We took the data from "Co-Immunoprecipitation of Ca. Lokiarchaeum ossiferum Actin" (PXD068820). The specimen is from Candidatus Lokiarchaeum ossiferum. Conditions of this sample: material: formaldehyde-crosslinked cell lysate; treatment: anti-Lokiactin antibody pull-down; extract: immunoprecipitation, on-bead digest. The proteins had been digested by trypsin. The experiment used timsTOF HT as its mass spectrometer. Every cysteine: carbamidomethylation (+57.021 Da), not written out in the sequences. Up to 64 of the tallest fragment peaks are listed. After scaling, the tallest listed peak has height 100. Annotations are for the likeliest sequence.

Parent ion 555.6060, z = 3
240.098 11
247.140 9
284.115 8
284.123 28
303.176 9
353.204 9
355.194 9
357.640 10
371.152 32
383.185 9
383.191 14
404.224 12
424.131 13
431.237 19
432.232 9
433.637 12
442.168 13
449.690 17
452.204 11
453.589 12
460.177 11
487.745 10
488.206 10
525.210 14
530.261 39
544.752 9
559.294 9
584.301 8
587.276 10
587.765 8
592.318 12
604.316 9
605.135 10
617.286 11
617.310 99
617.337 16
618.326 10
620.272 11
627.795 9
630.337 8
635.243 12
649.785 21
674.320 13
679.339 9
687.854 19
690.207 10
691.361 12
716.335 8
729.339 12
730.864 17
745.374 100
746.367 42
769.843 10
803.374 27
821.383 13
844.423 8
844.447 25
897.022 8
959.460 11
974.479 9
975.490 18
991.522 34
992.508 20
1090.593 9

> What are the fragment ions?
303.176	y2
431.237	y3
617.310	y4
745.374	y5
844.447	y6
991.522	y7
1090.593	y8
730.864	y12++
674.320	b7
821.383	b8
974.479	y7-NH3
487.745	y7-NH3++
803.374	b8-H2O
284.123	int(PAD)
383.191	int(PADV)
530.261	int(PADVF)

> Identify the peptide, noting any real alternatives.
GFSPADVFVQWQQR (0.99)

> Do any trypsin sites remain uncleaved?
No.

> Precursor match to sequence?
The calculated m/z equals 555.6108; accordingly, the error equals -8.7 ppm.